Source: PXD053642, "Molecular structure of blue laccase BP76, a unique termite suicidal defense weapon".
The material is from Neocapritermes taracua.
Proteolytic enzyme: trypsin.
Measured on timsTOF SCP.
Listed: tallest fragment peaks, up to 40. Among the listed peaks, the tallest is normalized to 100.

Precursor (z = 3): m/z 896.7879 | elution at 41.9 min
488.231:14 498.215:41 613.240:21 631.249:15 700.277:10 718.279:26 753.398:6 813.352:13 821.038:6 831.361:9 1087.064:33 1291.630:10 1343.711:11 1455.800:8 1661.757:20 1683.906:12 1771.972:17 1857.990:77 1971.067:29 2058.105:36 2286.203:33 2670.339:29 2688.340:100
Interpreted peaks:
1343.711  y12+
1683.906  y15+
1857.990  y17+
1971.067  y18+
2058.105  y19+
1087.064  y20++
2286.203  y21+
631.249  b6+
718.279  b7+
831.361  b8+
498.215  b5-H2O+
613.240  b6-H2O+
700.277  b7-H2O+
813.352  b8-H2O+
2688.340  parent+
Peptide: N[Deamidated]GETLDSISSNLLETNLKQSSLPAR - 0.90
Molecular formula: C112H190N32O44
Calculated mass: 2687.3614 Da
Precursor error: -7.2 ppm
Explained intensity: 81%
Bond coverage: 7 of 24
From protein: Laccase BP76 (A0A0S3AND7)
Position in protein: 562-586
Measured neutral mass: 2687.342 Da